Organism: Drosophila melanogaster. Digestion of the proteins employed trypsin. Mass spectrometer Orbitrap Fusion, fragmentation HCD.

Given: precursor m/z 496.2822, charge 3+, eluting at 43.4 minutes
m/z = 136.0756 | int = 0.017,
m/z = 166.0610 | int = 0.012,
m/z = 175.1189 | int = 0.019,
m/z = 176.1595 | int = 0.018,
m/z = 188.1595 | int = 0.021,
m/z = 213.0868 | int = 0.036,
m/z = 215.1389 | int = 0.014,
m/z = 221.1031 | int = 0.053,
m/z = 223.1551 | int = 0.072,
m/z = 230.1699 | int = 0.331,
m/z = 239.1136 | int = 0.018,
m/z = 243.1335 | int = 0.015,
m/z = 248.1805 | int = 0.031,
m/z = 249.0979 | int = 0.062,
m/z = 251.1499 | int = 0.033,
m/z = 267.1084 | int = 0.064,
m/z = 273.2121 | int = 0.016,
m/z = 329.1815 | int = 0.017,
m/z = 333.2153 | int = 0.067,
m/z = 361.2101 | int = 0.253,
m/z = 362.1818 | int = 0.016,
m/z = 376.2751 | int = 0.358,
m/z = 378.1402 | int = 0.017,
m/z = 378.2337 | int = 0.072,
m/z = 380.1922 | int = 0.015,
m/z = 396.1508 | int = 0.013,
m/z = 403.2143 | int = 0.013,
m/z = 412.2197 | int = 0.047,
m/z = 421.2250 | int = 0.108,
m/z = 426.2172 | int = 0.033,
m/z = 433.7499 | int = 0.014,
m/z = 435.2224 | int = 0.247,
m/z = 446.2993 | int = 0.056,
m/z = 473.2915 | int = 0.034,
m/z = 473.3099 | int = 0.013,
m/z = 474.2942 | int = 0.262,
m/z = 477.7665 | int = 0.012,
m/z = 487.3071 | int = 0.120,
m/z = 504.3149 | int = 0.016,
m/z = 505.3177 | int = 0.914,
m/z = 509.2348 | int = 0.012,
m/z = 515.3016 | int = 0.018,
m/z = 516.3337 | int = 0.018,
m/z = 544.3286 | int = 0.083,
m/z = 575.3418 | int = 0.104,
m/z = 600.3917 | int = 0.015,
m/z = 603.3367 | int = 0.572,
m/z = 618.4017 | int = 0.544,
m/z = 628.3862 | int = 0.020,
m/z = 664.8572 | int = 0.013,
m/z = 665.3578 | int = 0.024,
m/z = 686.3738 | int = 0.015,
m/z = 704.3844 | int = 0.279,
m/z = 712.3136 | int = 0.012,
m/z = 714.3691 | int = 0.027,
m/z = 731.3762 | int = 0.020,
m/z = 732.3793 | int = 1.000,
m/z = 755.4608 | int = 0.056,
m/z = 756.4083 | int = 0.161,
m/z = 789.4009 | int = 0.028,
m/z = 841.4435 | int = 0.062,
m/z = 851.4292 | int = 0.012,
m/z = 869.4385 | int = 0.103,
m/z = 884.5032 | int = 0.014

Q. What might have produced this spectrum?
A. [TMT6plex]-MIEEHIEK[TMT6plex] [99%]

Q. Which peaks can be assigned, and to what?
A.
ion	m/z
int(IE-CO)	215.14
int(HI-CO)	223.16
intact tag	230.17
int(EH-CO)	239.11
int(IE)	243.13
int(EH-H2O)	249.10
int(HI)	251.15
int(EH)	267.11
a1	333.22
b1	361.21
int(EHI-H2O)	362.18
y1	376.28
int(EEH-H2O)	378.14
y4 2+	378.23
int(EHI)	380.19
int(EEH)	396.15
b5-H2O 2+	426.22
y5-H2O 2+	433.75
b5 2+	435.22
a2	446.30
b2	474.29
y2-H2O	487.31
y2	505.32
int(IEEH)	509.23
a3	575.34
y3-H2O	600.39
b3	603.34
y3	618.40
a4	704.38
b4-H2O	714.37
b4	732.38
y4	755.46
a5	841.44
b5-H2O	851.43
b5	869.44
y5	884.50

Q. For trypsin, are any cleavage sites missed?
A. Missed sites: 0.

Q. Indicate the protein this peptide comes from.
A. RH61042p (Q8IGC1), residues 42 to 49; it is shared, with other genes numbering 1.

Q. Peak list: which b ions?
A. b1, b2, b3, b4 and b5.